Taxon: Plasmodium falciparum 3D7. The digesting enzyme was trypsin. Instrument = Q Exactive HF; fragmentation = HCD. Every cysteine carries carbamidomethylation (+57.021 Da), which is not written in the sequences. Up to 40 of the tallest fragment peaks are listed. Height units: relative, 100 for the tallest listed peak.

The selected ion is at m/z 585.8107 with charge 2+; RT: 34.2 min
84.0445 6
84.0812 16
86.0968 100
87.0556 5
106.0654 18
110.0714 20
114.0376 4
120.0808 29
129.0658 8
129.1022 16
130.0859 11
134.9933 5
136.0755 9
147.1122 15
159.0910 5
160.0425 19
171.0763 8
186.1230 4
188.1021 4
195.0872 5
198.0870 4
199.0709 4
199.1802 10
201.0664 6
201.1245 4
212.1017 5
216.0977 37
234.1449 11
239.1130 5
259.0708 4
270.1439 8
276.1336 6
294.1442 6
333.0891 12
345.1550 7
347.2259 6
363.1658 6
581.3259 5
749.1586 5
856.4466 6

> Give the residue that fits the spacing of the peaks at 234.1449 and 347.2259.
Difference 113.0810, in line with leucine or isoleucine (L/I) (residue mass 113.0841).

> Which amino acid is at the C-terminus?
Lysine (K)

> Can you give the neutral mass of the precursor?
With 1.00728 as the proton mass, (m/z − 1.00728) × 2 = 1169.607 Da.

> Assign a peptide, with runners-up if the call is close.
* TNVFQSFLSK - 0.99

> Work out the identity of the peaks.
Q-NH3 immonium: 84.0445
K-NH3 immonium: 84.0812
L/I immonium: 86.0968
N immonium: 87.0556
F immonium: 120.0808
y1-H2O: 129.1022
y1-NH3: 130.0859
y1: 147.1122
a2: 188.1021
b2-H2O: 198.0870
b2-NH3: 199.0709
internal LS: 201.1245
b2: 216.0977
y2: 234.1449
internal FQ: 276.1336
internal FQS-H2O: 345.1550
y3: 347.2259
internal FQS: 363.1658
y5: 581.3259
y7: 856.4466

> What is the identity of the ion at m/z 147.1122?
The peak at m/z 147.1122 comes from y1, that is, the last residue (K), charge 1+.

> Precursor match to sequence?
Theoretical m/z 585.8113; mass error -1.0 ppm.